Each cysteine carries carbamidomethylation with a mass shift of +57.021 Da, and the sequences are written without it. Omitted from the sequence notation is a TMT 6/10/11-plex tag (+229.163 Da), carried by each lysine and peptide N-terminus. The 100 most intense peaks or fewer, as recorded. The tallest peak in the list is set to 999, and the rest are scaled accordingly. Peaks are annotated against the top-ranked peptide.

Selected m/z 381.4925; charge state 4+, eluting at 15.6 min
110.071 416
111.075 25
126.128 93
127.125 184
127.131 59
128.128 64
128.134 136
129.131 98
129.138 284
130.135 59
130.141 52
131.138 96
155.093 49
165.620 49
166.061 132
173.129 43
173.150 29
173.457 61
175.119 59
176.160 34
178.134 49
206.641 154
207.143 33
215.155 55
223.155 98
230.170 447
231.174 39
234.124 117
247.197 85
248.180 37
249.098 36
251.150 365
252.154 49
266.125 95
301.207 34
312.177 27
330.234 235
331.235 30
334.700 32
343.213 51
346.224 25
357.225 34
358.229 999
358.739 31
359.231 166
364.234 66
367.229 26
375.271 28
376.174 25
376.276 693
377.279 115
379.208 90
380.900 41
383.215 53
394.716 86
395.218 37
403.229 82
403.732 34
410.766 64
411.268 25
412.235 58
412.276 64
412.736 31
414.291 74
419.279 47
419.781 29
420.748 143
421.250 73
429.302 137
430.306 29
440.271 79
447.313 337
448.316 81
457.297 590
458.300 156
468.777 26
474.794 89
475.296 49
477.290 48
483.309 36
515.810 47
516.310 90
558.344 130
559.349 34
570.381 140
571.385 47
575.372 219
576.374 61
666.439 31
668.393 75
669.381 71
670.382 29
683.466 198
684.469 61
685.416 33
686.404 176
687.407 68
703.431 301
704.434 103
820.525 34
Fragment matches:
m/z 358.229: b1
m/z 376.276: y1
m/z 457.297: b2
m/z 230.170: whole tag
m/z 110.071: Imm-H
m/z 251.150: internal LH
m/z 447.313: y2
m/z 703.431: y4
m/z 129.138: tag reporter
m/z 330.234: a1
m/z 575.372: y3
m/z 683.466: b4
m/z 127.125: tag reporter
m/z 686.404: y4-NH3
m/z 359.231: b1 13C
m/z 458.300: b2 13C
m/z 420.748: y5^2
m/z 570.381: b3
m/z 429.302: a2
m/z 128.134: tag reporter
m/z 558.344: y3-NH3
m/z 377.279: y1 13C
m/z 704.434: y4 13C
m/z 223.155: internal LH-CO
m/z 129.131: tag reporter
m/z 131.138: tag reporter
m/z 266.125: internal HQ
m/z 126.128: tag reporter
m/z 379.208: internal LHQ
m/z 474.794: b6^2
m/z 448.316: y2 13C
m/z 440.271: b2-NH3
m/z 421.250: y5^2 13C
m/z 687.407: y4-NH3 13C
m/z 364.234: internal LLH
m/z 410.766: b5^2
m/z 128.128: tag reporter
m/z 576.374: y3 13C
m/z 684.469: b4 13C
m/z 130.135: tag reporter
m/z 127.131: tag reporter
m/z 412.235: y5-NH3^2
m/z 130.141: tag reporter
m/z 252.154: internal LH 13C
m/z 475.296: b6^2 13C
m/z 477.290: y6^2
m/z 571.385: b3 13C
m/z 231.174: whole tag 13C
m/z 559.349: y3-NH3 13C
m/z 820.525: b5
m/z 685.416: y4-H2O
m/z 412.736: y5-NH3^2 13C
m/z 666.439: b4-NH3
m/z 331.235: a1 13C
m/z 430.306: a2 13C
m/z 468.777: y6-NH3^2
m/z 411.268: b5^2 13C
m/z 111.075: Imm-H 13C
Top hit: QVLLHQQAK [very high]
Modified residues: only the fixed ones; Theoretical neutral mass: 1521.9397 Da; Matched intensity: 80%; Backbone bonds with an ion: 8 of 8; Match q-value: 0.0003; Protein: Lactotransferrin (LTF, P02788); Residues: 630-638; Protein's organism: Homo sapiens; Order taken from the database: none

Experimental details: Organism: Homo sapiens. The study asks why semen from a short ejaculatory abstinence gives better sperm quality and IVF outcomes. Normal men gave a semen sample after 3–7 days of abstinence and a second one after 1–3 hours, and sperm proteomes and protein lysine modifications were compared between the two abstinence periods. Proteolysis: trypsin. The instrument in this experiment was Orbitrap Fusion; ions were fragmented by HCD.